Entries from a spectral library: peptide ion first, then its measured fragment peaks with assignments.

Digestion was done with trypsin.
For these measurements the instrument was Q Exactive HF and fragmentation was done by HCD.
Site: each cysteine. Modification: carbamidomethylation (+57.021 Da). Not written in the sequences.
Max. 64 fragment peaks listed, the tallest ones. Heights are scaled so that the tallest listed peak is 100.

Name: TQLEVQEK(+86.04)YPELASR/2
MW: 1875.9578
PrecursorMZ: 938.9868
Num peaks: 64
159.091 3
167.118 2
175.119 5 y1
187.144 2
195.077 8
202.118 3 a2
212.103 4 b2-H2O
213.087 2 b2-NH3
227.102 3 internal PE
228.134 4 internal VQ
229.118 2 internal EV
230.114 73 b2
243.134 11 internal LE
258.108 2 internal QE
262.151 14 y2
325.187 5 b3-H2O
326.170 4 b3-NH3
333.188 19 y3
342.203 8 internal LEV
343.198 32 b3
354.166 2
357.176 3 internal EVQ
371.192 3 internal QLE
399.187 2
437.203 4
442.266 2
444.245 5 a4
446.273 12 y4
454.230 10 b4-H2O
455.214 6 b4-NH3
470.261 4 internal QLEV
472.241 38 b4
526.288 3
536.270 3
543.314 5 a5
553.299 7 b5-H2O
554.289 4
571.309 16 b5
575.314 4 y5
599.303 2
672.368 100 y6
681.357 2 b6-H2O
682.342 3 b6-NH3
699.370 4 b6
759.373 2 y12-NH3^2+
810.400 3 b7-H2O
813.431 3
828.409 6 b7
835.432 57 y7
930.475 2 precursor-NH3^2+
1024.524 3 b8-H2O
1042.542 5 b8
1049.563 34 y8
1160.592 3 y9-H2O
1178.605 41 y9
1187.596 3 b9-H2O
1205.608 6 b9
1288.654 6 y10-H2O
1289.646 13 y10-NH3
1306.666 60 y10
1405.734 36 y11
1516.757 3 y12-H2O
1534.776 24 y12
1647.859 16 y13
Match probability: 90%

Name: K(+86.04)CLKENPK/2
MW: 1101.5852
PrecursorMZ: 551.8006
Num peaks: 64
152.107 5
175.119 11
199.180 4
216.134 6
226.119 3
227.048 15
234.090 19
234.145 23
239.095 5
246.127 4
256.126 10
262.085 63
274.122 3
284.160 19
294.145 15
300.927 6
303.177 4
312.155 7
323.171 4
341.182 6 y3-NH3
351.167 20
369.177 62
374.169 4
374.214 18
375.169 27 b2
381.213 10
387.206 3
403.194 16
418.240 3
440.250 6
468.245 6
480.283 4
484.254 3
487.254 4 y4
488.253 11 b3
489.241 16
501.277 27
502.263 22
506.296 3
529.785 8
542.795 15 precursor-H2O^2+
595.327 4
597.339 4 y5-H2O
600.336 6
601.338 6
615.349 25 y5
623.319 9
636.310 60
678.393 5
694.392 8
710.422 8 y6-H2O
713.421 18
722.388 16
728.431 49 y6
735.378 17
792.398 5
823.508 15
841.521 100
869.456 21
928.495 12 a7
956.488 23 b7
974.498 18
1001.547 18
1080.606 7
Match probability: 90%

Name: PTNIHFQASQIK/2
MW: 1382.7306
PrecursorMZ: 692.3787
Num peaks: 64
152.107 7
159.092 11
170.118 78
173.128 23
175.119 13
181.097 9 b2-H2O
183.149 6
187.144 50
193.097 28
199.108 8 b2
199.181 8
201.123 14
216.098 9
221.092 11
235.108 7
238.119 7
258.145 7
260.197 12 y2
272.161 11
276.155 11
295.141 11 b3-H2O
300.932 11
313.151 29 b3
375.224 20
385.247 8
398.240 13 a4
405.214 6
426.235 10 b4
435.224 41
474.293 8
475.290 6 y4
479.760 10 y8^2+
492.247 10
538.967 7
546.325 9 y5
561.635 14
561.971 20
563.293 12 b5
567.642 9
567.979 10
575.320 7
582.336 20
593.323 8 y10^2+
613.370 14
643.847 7 y11^2+
648.842 8
674.383 14 y6
683.369 10 precursor-H2O^2+
710.364 7 b6
712.438 8
738.912 14
753.461 7
779.430 48
789.361 7
821.453 28 y7
866.545 7
892.518 17
949.535 100
958.511 37 y8
1071.592 8 y9
1124.549 10 b10
1163.670 16
1184.611 10
1383.739 8 precursor
Match probability: 90%

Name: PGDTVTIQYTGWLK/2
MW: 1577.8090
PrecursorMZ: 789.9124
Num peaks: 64
155.081 12 b2
159.092 12 W immonium
173.129 3 internal TV-CO
198.124 4
201.123 3 internal TV
217.082 2 internal DT
244.108 2 internal GW
260.197 16 y2
270.108 76 b3
274.103 2 internal GDT
298.140 3
327.130 8
327.164 3
343.161 7 a4
343.197 2 internal TIQ
345.156 3 internal TGW
353.145 33 b4-H2O
355.161 2
371.156 43 b4
398.203 9
424.219 10
426.198 8
442.230 21 a5
446.277 7 y3
452.214 28 b5-H2O
470.225 27 b5
503.298 16 y4
535.252 4
543.279 2 a6
553.262 21 b6-H2O
571.272 11 b6
604.345 19 y5
608.280 2
619.252 2
636.279 2
638.353 2
648.335 4
656.361 4 a7
666.346 12 b7-H2O
684.356 7 b7
749.356 3
767.409 31 y6
780.908 10 precursor-H2O^2+
781.407 13 precursor-H2O^2+ M+1
794.405 3 b8-H2O
812.415 6 b8
822.416 2
832.401 3
850.410 4
877.457 6 y7-H2O
878.442 16 y7-NH3
895.467 42 y7
975.473 3 b9
1008.551 35 y8
1091.592 3 y9-H2O
1092.576 3 y9-NH3
1109.599 100 y9
1115.539 2 b11-H2O
1133.550 4 b11
1208.667 25 y10
1309.715 12 y11
1319.627 3 b12
1424.744 9 y12
1481.763 15 y13
Match probability: 99%